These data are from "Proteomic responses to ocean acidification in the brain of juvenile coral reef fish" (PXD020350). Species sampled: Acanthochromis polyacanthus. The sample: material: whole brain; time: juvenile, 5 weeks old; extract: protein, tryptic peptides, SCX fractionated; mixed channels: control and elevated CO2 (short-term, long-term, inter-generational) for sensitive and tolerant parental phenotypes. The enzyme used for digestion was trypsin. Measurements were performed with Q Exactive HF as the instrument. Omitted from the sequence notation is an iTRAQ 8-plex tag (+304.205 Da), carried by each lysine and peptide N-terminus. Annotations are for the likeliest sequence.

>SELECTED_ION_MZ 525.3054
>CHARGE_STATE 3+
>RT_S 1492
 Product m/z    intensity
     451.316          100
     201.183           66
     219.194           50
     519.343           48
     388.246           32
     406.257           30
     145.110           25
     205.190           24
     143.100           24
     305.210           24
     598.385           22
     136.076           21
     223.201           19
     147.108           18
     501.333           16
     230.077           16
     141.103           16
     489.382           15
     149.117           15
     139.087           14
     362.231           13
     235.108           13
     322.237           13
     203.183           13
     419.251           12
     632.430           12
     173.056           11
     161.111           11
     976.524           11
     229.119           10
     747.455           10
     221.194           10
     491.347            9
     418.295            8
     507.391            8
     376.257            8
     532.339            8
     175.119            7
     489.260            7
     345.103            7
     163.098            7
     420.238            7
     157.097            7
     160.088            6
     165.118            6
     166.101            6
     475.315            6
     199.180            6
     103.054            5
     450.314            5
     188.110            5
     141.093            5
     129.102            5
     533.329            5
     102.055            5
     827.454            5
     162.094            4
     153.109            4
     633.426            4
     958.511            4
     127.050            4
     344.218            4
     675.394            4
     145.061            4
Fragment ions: 451.316 y1, 519.343 b2, 406.257 b1, 305.210 whole tag, 598.385 y2, 501.333 b2-H2O, 230.077 internal DGG, 632.430 b3, 976.524 b7, 747.455 b4, 491.347 a2, 345.103 internal DGGD, 827.454 y5, 958.511 b7-H2O
Ranked matches:
* TLLDGGDFK: 99%
PTMs: only the fixed ones; Calculated monoisotopic mass: 1572.8973 Da; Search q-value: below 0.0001; Measured neutral mass: 1572.894 Da; Residues whose order the peaks leave open: G5-D7